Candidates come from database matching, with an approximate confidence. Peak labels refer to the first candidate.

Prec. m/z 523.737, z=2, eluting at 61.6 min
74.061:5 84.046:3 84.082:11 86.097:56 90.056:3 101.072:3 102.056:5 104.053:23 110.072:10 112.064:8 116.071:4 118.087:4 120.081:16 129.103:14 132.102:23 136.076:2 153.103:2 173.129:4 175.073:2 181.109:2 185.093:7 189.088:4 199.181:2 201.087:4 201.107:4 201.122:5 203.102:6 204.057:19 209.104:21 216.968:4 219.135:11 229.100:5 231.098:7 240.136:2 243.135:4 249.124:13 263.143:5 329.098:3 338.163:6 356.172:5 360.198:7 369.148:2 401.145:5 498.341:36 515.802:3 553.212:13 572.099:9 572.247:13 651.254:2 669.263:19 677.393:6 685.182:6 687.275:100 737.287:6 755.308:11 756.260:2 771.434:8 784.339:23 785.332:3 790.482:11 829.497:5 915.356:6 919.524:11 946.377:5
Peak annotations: y1 = 132.102; y2 = 263.143; y3 = 360.198; b2 = 209.104; b3 = 356.172; b5 = 572.247; b6 = 687.275; b3-H2O = 338.163; b6-H2O = 669.263; a2 = 181.109; int PM-CO = 201.107; int PM = 229.100; immonium E-H2O = 84.046; immonium L/I = 86.097; immonium E = 102.056; immonium M = 104.053; immonium H = 110.072; immonium F = 120.081
Leading candidate: HAFSEDPML (confidence 0.99)
Chemical formula: C46H67N11O15S
Theoretical neutral mass: 1045.4539 Da
Bonds covered: 6 of 8
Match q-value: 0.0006
Species: Homo sapiens
Measured neutral mass: 1045.459 Da

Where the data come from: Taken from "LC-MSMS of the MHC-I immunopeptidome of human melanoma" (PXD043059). The specimen is from Homo sapiens. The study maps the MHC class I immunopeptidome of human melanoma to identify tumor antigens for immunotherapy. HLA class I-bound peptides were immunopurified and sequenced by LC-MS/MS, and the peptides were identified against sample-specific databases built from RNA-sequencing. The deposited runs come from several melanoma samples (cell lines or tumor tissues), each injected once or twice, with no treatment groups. Sample details: extract: MHC class I immunoprecipitated peptides. Which protease was used? None; the peptides were measured undigested. Acquisition instrument: orbitrap.